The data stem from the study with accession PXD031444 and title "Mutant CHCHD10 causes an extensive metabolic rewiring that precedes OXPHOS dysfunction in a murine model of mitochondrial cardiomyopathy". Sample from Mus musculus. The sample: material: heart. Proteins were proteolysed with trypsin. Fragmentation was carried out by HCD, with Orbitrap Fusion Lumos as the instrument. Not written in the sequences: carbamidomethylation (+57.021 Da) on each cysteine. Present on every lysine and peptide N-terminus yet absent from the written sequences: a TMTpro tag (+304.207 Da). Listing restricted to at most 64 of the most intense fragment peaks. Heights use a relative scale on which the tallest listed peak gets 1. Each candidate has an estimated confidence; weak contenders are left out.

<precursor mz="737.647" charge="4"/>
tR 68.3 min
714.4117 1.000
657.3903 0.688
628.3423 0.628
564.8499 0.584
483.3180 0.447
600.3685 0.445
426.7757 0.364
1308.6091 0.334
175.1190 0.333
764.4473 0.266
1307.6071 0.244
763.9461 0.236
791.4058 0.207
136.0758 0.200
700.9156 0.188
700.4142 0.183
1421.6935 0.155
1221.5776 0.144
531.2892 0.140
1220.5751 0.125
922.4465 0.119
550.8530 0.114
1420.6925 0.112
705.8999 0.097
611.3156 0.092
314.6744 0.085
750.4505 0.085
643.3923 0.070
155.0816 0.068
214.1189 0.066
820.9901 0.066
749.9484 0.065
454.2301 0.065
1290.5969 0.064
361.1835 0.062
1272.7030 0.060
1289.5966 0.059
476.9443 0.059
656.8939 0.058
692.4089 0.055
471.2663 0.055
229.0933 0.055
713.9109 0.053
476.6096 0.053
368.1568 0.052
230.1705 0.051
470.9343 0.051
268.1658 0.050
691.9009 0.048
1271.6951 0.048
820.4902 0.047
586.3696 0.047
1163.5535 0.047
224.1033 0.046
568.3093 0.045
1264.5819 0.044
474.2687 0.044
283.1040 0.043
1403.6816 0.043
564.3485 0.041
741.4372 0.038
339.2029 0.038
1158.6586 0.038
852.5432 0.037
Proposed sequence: no peptide assigned
Observed mass: 2946.559 Da